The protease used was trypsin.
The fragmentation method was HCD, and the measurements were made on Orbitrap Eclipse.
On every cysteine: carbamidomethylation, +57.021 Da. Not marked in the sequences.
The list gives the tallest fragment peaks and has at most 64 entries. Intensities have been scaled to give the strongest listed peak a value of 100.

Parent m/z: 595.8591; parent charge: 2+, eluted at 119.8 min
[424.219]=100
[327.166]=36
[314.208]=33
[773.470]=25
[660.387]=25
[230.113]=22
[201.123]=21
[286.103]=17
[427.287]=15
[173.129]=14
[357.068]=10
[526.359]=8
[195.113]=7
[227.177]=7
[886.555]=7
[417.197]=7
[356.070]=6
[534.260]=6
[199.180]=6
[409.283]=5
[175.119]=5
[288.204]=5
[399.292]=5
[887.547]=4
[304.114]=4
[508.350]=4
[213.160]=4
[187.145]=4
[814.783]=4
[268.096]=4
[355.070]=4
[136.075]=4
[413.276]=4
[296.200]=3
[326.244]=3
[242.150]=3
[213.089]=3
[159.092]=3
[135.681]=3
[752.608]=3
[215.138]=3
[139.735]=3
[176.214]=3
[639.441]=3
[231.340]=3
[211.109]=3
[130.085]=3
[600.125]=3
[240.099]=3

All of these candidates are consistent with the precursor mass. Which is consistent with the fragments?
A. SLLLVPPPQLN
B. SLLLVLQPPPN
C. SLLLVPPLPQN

B, that is, SLLLVLQPPPN. Matching the b and y ions to the spectrum gives 4 for A, 8 for B and 4 for C.

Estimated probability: 99%
Fragment matches: 173.129: a2+ | 195.113: int. PP | 199.180: int. LL-CO | 201.123: b2+ | 213.089: y2-NH3+ | 213.160: int. LV | 227.177: int. LL | 230.113: y2+ | 242.150: int. LQ | 296.200: b3-H2O+ | 314.208: b3+ | 326.244: int. LLV | 327.166: y3+ | 399.292: a4+ | 409.283: b4-H2O+ | 424.219: y4+ | 427.287: b4+ | 508.350: b5-H2O+ | 526.359: b5+ | 639.441: b6+